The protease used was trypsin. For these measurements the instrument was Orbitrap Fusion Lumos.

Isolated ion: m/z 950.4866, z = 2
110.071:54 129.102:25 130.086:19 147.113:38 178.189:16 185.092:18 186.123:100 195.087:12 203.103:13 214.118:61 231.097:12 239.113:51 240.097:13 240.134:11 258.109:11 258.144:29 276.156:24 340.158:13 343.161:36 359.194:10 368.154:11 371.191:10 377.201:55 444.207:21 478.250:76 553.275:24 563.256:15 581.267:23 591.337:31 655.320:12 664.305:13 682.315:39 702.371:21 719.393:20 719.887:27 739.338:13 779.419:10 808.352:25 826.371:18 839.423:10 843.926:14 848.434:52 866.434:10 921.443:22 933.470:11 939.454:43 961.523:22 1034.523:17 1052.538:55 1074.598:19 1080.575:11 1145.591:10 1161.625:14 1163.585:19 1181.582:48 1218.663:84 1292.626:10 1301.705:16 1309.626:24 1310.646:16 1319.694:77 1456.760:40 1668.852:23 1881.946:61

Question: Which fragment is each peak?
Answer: 186.123 [a2]; 1218.663 [y11]; 1319.694 [y12]; 478.250 [y4]; 214.118 [b2]; 1052.538 [b10]; 377.201 [y3]; 110.071 [imm. H]; 848.434 [y7]; 239.113 [internal-TH]; 1181.582 [b11]; 939.454 [b9]; 1456.760 [y13]; 682.315 [b6]; 147.113 [y1]; 343.161 [b3]; 591.337 [y5]; 258.144 [y2-H2O]; 719.887 [y13-H2O(2+)]; 129.102 [y1-H2O]; 808.352 [b8-H2O]; 553.275 [a5]; 276.156 [y2]; 1309.626 [b12]; 1668.852 [y15-H2O]; 581.267 [b5]; 921.443 [b9-H2O]; 961.523 [y8]; 444.207 [b4]; 702.371 [y6-NH3]; 719.393 [y6]; 1074.598 [y9]; 1163.585 [b11-H2O]; 130.086 [y1-NH3]; 185.092 [internal-TT-H2O]; 826.371 [b8]; 1034.523 [b10-H2O]; 1301.705 [y12-H2O]; 563.256 [b5-H2O]; 843.926 [y15(2+)]; 1161.625 [y10]; 203.103 [internal-TT]; 739.338 [b7]; 664.305 [b6-H2O]; 240.097 [internal-EQ-H2O]; 655.320 [b12(2+)]; 231.097 [internal-ET]; 258.109 [internal-EQ]; 368.154 [internal-ETH]; 371.191 [internal-IEQ]; 359.194 [y3-H2O]; 1292.626 [b12-NH3]; 779.419 [y14(2+)]

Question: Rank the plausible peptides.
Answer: NVETHTGSLIEQLTTEK, probability 99%

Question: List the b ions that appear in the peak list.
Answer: b2, b3, b4, b5, b6, b7, b8, b9, b10, b11 and b12.

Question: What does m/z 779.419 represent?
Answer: For m/z 779.419, the assignment is y14(2+): the last 14 residues (THTGSLIEQLTTEK), charge 2+.

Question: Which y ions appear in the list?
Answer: y1, y2, y3, y4, y5, y6, y7, y8, y9, y10, y11, y12, y13, y14 and y15.